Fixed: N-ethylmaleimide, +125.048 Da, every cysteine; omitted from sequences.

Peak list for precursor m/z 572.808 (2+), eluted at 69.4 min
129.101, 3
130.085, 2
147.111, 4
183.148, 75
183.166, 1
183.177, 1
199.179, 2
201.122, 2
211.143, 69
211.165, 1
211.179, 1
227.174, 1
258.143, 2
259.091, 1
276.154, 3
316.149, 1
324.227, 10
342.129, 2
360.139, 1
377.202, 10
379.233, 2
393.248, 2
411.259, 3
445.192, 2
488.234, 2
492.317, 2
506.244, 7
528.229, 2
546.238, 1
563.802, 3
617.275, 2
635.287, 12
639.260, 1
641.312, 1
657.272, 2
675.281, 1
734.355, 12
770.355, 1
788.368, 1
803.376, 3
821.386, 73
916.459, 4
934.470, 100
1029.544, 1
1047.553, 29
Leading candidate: PLISVEETEK (99%)
Modifications: none | Chemical formula: C50H85N11O19 | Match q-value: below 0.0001 | Measured neutral mass: 1143.601 Da | Peptide ends: one end was not made by the enzyme
Annotation: y1-H2O at 129.10, y1-NH3 at 130.09, y1 at 147.11, a2 at 183.15, int LI-CO at 199.18, int IS at 201.12, b2 at 211.14, int LI at 227.17, y2-H2O at 258.14, int EE at 259.09, y2 at 276.15, int SVE at 316.15, b3 at 324.23, int EET-H2O at 342.13, int EET at 360.14, y3 at 377.20, b4-H2O at 393.25, b4 at 411.26, int SVEE at 445.19, y4-H2O at 488.23, b5-H2O at 492.32, y4 at 506.24, precursor-H2O^2+ at 563.80, y5-H2O at 617.28, y5 at 635.29, y6 at 734.36, y7-H2O at 803.38, y7 at 821.39, y8-H2O at 916.46, y8 at 934.47, y9-H2O at 1029.54, y9 at 1047.55

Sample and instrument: Species listed for the study: Yarrowia lipolytica and Rhodotorula toruloides. Digested with trypsin. Fragmentation = HCD.